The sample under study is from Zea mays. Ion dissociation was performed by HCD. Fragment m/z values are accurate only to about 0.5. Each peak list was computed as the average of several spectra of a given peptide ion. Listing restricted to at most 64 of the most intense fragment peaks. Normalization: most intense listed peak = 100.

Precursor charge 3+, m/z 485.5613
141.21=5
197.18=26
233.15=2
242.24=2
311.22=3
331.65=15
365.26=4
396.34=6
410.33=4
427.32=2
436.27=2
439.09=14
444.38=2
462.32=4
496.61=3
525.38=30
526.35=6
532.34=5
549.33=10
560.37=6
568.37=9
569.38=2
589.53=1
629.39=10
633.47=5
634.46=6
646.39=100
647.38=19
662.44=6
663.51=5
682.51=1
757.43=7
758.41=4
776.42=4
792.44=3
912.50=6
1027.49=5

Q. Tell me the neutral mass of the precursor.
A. It is 1453.662 Da, since (m/z − 1.00728) × 3 gives that value.

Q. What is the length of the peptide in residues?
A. It has 12 residues.

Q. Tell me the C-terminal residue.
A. The residue is arginine (R).

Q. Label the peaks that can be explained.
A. 549.33 (y4+) | 646.39 (y5+ +P) | 912.50 (y7+ +HE) | 1027.49 (y8+ +D) | 242.24 (b2+ +QL) | 532.34 (y4-NH3+) | 629.39 (y5-NH3+) | 757.43 (y6-H2O+) | 311.22 (b3-H2O+) | 410.33 (b4-H2O+) | 525.38 (b5-H2O+) | 662.44 (b6-H2O+) | 331.65 (b6-H2O++) | 792.44 (b7-NH3+) | 396.34 (b7-H2O++) | 647.38 (y5+ M+1)

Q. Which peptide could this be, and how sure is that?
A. QLSVDHEPNMER (confident)

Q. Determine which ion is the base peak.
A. The annotation at m/z 646.39 is y5+, which stands for the last 5 residues (PNMER), charge 1+.

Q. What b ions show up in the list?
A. b2.